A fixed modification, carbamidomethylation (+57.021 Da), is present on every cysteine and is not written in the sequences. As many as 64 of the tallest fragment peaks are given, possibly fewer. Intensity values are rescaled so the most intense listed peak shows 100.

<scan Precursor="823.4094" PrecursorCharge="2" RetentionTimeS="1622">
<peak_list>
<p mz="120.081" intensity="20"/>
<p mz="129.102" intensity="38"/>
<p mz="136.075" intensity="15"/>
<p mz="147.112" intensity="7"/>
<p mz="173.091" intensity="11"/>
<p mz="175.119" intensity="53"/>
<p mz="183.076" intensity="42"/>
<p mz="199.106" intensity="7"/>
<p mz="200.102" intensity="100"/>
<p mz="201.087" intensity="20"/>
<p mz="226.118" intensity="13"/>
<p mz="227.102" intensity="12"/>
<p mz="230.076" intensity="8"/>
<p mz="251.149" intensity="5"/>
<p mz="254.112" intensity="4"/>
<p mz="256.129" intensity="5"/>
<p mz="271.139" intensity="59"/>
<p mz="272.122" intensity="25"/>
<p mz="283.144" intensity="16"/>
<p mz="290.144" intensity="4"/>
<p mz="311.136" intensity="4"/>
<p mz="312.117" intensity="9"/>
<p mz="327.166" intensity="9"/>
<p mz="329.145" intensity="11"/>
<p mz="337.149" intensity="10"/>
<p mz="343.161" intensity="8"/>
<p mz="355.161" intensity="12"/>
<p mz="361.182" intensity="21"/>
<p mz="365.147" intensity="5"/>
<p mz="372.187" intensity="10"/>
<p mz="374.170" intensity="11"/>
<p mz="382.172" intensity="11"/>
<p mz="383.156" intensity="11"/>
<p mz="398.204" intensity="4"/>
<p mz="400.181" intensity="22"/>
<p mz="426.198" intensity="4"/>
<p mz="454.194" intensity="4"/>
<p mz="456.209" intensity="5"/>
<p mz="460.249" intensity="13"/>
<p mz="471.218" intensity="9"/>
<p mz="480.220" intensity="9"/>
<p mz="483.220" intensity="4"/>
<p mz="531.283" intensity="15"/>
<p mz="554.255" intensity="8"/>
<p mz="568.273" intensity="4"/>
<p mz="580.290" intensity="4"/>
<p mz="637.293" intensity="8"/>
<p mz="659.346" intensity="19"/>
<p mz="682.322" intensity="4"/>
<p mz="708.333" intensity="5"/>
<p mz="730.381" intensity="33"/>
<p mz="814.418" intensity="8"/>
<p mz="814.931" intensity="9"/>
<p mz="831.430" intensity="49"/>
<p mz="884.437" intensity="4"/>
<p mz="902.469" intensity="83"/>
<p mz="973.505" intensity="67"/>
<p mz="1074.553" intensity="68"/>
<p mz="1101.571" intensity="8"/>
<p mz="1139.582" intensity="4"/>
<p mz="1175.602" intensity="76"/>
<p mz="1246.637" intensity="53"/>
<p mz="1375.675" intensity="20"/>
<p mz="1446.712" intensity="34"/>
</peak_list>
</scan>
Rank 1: not identified
Observed mass: 1644.804 Da

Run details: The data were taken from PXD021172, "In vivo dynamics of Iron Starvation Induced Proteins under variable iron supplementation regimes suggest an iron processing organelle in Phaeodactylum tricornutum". Biological source: Phaeodactylum tricornutum. The protease here was trypsin. Instrument = Q Exactive Plus.